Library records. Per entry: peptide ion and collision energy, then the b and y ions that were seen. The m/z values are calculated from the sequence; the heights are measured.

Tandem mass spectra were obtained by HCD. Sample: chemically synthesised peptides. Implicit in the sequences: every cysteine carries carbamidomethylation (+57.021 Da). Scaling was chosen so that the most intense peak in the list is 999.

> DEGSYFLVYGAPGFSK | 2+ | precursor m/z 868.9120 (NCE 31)
147.11 -> I=20 = y1
234.14 -> I=80 = y2
245.08 -> I=170 = b2
302.10 -> I=120 = b3
381.21 -> I=50 = y3
389.13 -> I=70 = b4
438.23 -> I=40 = y4
535.29 -> I=999 = y5
552.19 -> I=30 = b5
606.32 -> I=120 = y6
663.35 -> I=270 = y7
699.26 -> I=50 = b6
812.35 -> I=30 = b7
826.41 -> I=450 = y8
911.41 -> I=10 = b8
925.48 -> I=260 = y9
1038.56 -> I=180 = y10
1185.63 -> I=130 = y11
1348.69 -> I=40 = y12
1492.75 -> I=10 = y14

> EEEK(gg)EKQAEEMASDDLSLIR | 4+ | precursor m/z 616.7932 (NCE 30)
175.12 -> I=100 = y1
201.15 -> I=20 = y3²⁺
244.66 -> I=20 = y4²⁺
259.09 -> I=60 = b2
288.20 -> I=200 = y2
301.21 -> I=30 = y5²⁺
388.14 -> I=10 = b3
401.29 -> I=250 = y3
459.75 -> I=10 = y8²⁺
488.32 -> I=999 = y4
601.40 -> I=200 = y5
608.28 -> I=50 = b9²⁺
630.27 -> I=20 = b4
672.80 -> I=180 = b10²⁺
716.43 -> I=180 = y6
738.32 -> I=100 = b11²⁺
759.32 -> I=20 = b5
773.84 -> I=90 = b12²⁺
817.35 -> I=20 = b13²⁺
831.46 -> I=150 = y7
874.87 -> I=20 = b14²⁺
918.49 -> I=150 = y8
932.38 -> I=140 = b15²⁺
989.53 -> I=40 = y9
1086.51 -> I=30 = b8
1215.55 -> I=20 = b9
1344.59 -> I=30 = b10

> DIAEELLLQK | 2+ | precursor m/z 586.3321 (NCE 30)
147.11 -> I=280 = y1
229.12 -> I=599 = b2
275.17 -> I=160 = y2
300.16 -> I=210 = b3
388.26 -> I=240 = y3
436.76 -> I=50 = y7²⁺
501.34 -> I=170 = y4
558.24 -> I=40 = b5
614.42 -> I=90 = y5
743.47 -> I=260 = y6
872.51 -> I=280 = y7
943.55 -> I=999 = y8

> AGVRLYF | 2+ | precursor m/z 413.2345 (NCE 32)
129.07 -> I=130 = b2
166.09 -> I=999 = y1
192.62 -> I=20 = b4²⁺
228.13 -> I=20 = b3
249.16 -> I=70 = b5²⁺
329.15 -> I=110 = y2
384.24 -> I=739 = b4
497.32 -> I=480 = b5
598.33 -> I=280 = y4
660.38 -> I=480 = b6
697.40 -> I=350 = y5
754.42 -> I=949 = y6

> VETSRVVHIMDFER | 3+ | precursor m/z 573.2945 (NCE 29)
175.12 -> I=20 = y1
229.12 -> I=30 = b2
451.23 -> I=40 = y3
454.75 -> I=160 = b8²⁺
474.22 -> I=30 = y7²⁺
511.29 -> I=50 = b9²⁺
566.26 -> I=40 = y4
573.30 -> I=999 = b5
634.33 -> I=20 = b11²⁺
672.37 -> I=20 = b6
694.86 -> I=20 = y11²⁺
697.30 -> I=160 = y5
745.38 -> I=240 = y12²⁺
771.44 -> I=90 = b7
809.90 -> I=140 = y13²⁺
810.38 -> I=130 = y6
908.49 -> I=60 = b8
947.44 -> I=20 = y7

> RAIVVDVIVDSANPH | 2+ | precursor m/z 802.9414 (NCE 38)
156.08 -> I=899 = y1
228.15 -> I=20 = b2
253.13 -> I=999 = y2
341.23 -> I=20 = b3
367.17 -> I=30 = y3
377.23 -> I=70 = b7²⁺
433.78 -> I=90 = b8²⁺
438.21 -> I=20 = y4
440.30 -> I=40 = b4
483.31 -> I=30 = b9²⁺
525.24 -> I=50 = y5
539.37 -> I=60 = b5
640.27 -> I=10 = y6
654.39 -> I=669 = b6
739.34 -> I=10 = y7
753.46 -> I=330 = b7
866.55 -> I=240 = b8
965.61 -> I=70 = b9
1080.64 -> I=360 = b10
1167.67 -> I=60 = b11
1238.71 -> I=70 = b12
1352.75 -> I=310 = b13